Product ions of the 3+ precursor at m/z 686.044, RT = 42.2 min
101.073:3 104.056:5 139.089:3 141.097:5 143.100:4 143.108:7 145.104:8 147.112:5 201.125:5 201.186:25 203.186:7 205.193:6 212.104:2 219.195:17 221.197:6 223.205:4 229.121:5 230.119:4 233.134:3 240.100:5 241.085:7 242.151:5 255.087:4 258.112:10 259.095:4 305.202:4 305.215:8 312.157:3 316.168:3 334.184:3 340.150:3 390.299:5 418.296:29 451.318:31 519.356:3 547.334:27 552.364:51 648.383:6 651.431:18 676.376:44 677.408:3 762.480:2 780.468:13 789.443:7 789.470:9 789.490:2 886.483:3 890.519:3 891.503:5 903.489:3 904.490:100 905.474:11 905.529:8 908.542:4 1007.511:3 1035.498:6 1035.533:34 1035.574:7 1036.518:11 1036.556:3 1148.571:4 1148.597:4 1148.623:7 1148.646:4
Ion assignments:
* 104.056 = M immonium
* 201.125 = VT internal
* 242.151 = LQ internal
* 390.299 = a1
* 418.296 = b1
* 451.318 = y1
* 547.334 = b2
* 552.364 = y2
* 648.383 = a3
* 651.431 = y3
* 676.376 = b3
* 762.480 = y4-H2O
* 780.468 = y4
* 789.470 = b4
* 886.483 = b5-H2O
* 890.519 = y5-H2O
* 891.503 = y5-NH3
* 904.490 = b5
* 908.542 = y5
* 1035.533 = b6
* 1148.623 = b7
ID: (itraq8)-LEEIDMLQEVTK(itraq8)
Conf.: 0.99
Modifications: an iTRAQ 8-plex tag on the N-terminus and an iTRAQ 8-plex tag on K12
Elemental formula: C76[13C]14H154N20[15N]2O29S
Monoisotopic mass: 2055.1383 Da
Intensity explained: 62%
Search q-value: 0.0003
Organism: Arachis hypogaea
Order taken from the database: none

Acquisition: Sampled organism(s): Arachis hypogaea. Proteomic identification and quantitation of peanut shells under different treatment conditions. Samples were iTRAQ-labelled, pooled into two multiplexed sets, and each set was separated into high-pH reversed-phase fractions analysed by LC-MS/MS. Sample details: run type: fraction series; material: shell; extract: high-pH reversed-phase peptide fraction; itraq channels: mixed treatment conditions. Proteins were digested with trypsin. Instrument of acquisition: TripleTOF 5600.